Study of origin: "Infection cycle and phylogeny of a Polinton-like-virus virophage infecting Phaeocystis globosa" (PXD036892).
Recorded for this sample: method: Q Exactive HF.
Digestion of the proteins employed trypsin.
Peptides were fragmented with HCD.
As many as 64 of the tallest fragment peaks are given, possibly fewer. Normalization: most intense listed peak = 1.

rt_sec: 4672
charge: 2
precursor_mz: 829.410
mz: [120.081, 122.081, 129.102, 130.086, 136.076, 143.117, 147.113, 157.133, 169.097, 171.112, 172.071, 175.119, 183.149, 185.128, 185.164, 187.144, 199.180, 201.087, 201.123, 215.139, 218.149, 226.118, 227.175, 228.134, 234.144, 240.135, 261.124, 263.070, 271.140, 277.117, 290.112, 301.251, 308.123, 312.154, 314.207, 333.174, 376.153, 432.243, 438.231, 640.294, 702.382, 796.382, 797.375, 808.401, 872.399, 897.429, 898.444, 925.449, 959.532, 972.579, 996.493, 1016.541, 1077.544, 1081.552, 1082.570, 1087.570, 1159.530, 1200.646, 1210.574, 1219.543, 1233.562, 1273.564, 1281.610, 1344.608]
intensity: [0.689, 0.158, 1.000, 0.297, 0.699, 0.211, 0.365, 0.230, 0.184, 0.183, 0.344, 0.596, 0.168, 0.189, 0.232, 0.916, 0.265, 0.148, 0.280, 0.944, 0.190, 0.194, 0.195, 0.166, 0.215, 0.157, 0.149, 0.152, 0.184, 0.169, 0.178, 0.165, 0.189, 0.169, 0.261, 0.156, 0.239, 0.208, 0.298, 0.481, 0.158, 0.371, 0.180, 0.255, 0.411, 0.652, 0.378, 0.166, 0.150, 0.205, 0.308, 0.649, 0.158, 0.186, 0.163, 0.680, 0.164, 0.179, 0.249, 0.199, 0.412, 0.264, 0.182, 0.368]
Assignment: TLVANM[Dioxidation]VTGVSDGFSK
Estimated probability: 0.90
Next best: none found
Intensity explained: 39%
Bonds covered: 11 of 15
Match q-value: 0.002
Observed mass: 1656.805 Da
Residues whose order the peaks leave open: T1-L2, G9-V10, S11-D12, G13-F14
Peaks accounted for: 129.102 y1-H2O, 215.139 b2, 187.144 a2, 120.081 immonium F, 897.429 y9, 640.294 y6, 796.382 y8, 1344.608 y13, 147.113 y1, 996.493 y10, 438.231 y4, 130.086 y1-NH3, 1273.564 y12, 314.207 b3, 234.144 y2, 1159.530 y11